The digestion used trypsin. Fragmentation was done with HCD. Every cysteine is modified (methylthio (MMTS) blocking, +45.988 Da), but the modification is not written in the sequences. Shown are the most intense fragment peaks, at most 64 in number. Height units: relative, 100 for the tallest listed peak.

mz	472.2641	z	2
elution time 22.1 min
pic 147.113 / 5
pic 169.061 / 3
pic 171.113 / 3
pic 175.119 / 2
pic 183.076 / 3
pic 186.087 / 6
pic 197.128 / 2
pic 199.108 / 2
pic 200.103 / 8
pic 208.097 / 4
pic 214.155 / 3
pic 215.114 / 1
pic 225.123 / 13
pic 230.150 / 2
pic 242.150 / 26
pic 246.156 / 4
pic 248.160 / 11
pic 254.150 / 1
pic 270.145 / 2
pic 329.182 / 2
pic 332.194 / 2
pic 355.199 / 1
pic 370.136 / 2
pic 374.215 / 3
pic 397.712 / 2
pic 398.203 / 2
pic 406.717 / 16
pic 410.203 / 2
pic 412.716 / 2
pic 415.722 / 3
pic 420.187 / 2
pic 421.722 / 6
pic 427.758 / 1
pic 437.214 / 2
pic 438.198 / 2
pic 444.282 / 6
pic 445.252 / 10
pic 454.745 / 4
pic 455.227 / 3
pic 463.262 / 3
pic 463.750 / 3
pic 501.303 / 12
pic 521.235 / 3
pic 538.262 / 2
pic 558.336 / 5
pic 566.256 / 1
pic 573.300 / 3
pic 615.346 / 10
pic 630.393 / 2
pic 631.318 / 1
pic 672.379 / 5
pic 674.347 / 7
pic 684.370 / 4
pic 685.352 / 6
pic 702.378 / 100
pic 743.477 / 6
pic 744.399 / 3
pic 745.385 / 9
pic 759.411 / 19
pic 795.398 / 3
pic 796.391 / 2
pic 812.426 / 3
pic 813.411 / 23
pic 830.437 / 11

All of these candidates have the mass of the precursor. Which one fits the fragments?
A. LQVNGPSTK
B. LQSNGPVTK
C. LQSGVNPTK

LQSNGPVTK, listed as B. How many b and y ions does each candidate match? 6 for A, 10 for B and 8 for C.

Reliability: 0.99
Annotated peaks: y1 147.113 | int(PV) 197.128 | a2 214.155 | b2-17 225.123 | y2-18 230.150 | b2 242.150 | y2 248.160 | int(GPV) 254.150 | b3 329.182 | int(GPVT) 355.199 | y8-18^2 406.717 | y8^2 415.722 | y4 444.282 | parent-18^2 463.262 | parent-17^2 463.750 | y5 501.303 | y6 615.346 | y7-18 684.370 | y7-17 685.352 | y7 702.378 | y8-18 812.426 | y8-17 813.411 | y8 830.437
Likely interfering peptide: GQSNLAQAR (2+), giving y1 175.119 | b2 186.087 | y2 246.156 | y3 374.215 | y4 445.252 | y5 558.336 | y6 672.379 | y7 759.411